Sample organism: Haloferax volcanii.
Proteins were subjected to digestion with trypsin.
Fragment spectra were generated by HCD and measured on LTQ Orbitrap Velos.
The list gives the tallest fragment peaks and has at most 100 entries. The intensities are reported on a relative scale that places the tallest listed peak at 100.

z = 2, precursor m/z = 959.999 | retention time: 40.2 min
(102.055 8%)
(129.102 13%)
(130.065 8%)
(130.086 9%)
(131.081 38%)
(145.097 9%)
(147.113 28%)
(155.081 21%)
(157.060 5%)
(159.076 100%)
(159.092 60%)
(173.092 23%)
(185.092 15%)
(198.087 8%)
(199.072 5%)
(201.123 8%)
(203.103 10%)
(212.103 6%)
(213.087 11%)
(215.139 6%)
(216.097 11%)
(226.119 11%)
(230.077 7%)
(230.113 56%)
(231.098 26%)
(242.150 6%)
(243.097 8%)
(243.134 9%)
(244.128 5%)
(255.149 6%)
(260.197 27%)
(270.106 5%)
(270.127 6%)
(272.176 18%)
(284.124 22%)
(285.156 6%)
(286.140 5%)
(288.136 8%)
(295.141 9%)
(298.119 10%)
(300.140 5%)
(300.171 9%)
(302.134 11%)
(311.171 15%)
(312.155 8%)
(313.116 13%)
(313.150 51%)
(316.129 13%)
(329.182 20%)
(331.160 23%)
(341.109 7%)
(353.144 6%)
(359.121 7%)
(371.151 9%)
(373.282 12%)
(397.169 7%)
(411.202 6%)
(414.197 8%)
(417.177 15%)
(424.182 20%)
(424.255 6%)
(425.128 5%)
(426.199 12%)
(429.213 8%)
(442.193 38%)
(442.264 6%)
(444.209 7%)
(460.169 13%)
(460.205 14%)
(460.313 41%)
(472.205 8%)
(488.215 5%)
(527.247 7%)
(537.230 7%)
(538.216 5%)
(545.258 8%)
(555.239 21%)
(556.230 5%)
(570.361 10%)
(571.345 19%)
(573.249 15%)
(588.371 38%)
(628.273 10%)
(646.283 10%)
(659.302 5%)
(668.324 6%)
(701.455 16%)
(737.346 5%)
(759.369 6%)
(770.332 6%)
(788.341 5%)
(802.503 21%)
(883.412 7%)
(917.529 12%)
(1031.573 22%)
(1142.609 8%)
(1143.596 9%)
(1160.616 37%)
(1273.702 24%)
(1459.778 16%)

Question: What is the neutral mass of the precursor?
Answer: Evaluating 2 × (m/z − 1.00728) gives 1917.983 Da.

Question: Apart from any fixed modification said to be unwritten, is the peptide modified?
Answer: No, nothing to report.

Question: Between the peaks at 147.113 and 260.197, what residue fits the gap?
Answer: The interval measures 113.084 and matches leucine or isoleucine (L/I), residue mass 113.084.

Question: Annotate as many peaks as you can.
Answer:
* 147.113 = y1 +K
* 260.197 = y2 +L
* 373.282 = y3 +L
* 460.313 = y4 +S
* 588.371 = y5 +Q
* 701.455 = y6 +I
* 802.503 = y7 +T
* 917.529 = y8 +D
* 1031.573 = y9 +N
* 1160.616 = y10 +E
* 1273.702 = y11 +L
* 1459.778 = y12 +W
* 159.076 = b2 +SA
* 230.113 = b3 +A
* 331.160 = b4 +T
* 460.205 = b5 +E
* 646.283 = b6 +W
* 759.369 = b7 +L
* 129.102 = y1-18
* 130.086 = y1-17
* 570.361 = y5-18
* 571.345 = y5-17
* 1142.609 = y10-18
* 1143.596 = y10-17
* 212.103 = b3-18
* 313.150 = b4-18
* 442.193 = b5-18
* 628.273 = b6-18
* 131.081 = a2
* 145.097 = internal AT-28
* 155.081 = internal AT-18
* 173.092 = internal AT
* 198.087 = internal QS-18
* 201.123 = internal SL
* 203.103 = internal TE-28
* 213.087 = internal TE-18
* 215.139 = internal TI
* 216.097 = internal QS
* 226.119 = internal AAT-18
* 230.077 = internal ND
* 231.098 = internal TE
* 242.150 = internal IQ
* 243.134 = internal LE
* 244.128 = internal AAT
* 272.176 = internal WL-28
* 284.124 = internal ATE-18
* 288.136 = internal EW-28
* 298.119 = internal EW-18
* 300.171 = internal WL
* 302.134 = internal ATE
* 311.171 = internal IQS-18
* 316.129 = internal EW
* 329.182 = internal IQS
* 341.109 = internal END-18
* 359.121 = internal END
* 411.202 = internal EWL-18
* 417.177 = internal TEW
* 429.213 = internal EWL
* 442.264 = internal IQSL
* 444.209 = internal NDTI
* 460.169 = internal ENDT
* 472.205 = internal LEND
* 488.215 = internal ATEW
* 102.055 = imm(E)
* 159.092 = imm(W)

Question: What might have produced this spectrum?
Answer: {"SAATEWLENDTIQSLLK": "high, 90%"}

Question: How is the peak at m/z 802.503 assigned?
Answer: Peak at m/z 802.503, assigned y7: the last 7 residues (TIQSLLK), charge 1+.

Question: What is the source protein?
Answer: Lrp/AsnC family transcriptional regulator (JK351_17830, A0A8T5C575), residues 6 to 22.

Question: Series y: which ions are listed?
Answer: y1, y2, y3, y4, y5, y6, y7, y8, y9, y10, y11 and y12.

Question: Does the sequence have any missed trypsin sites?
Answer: Missed cleavages: none.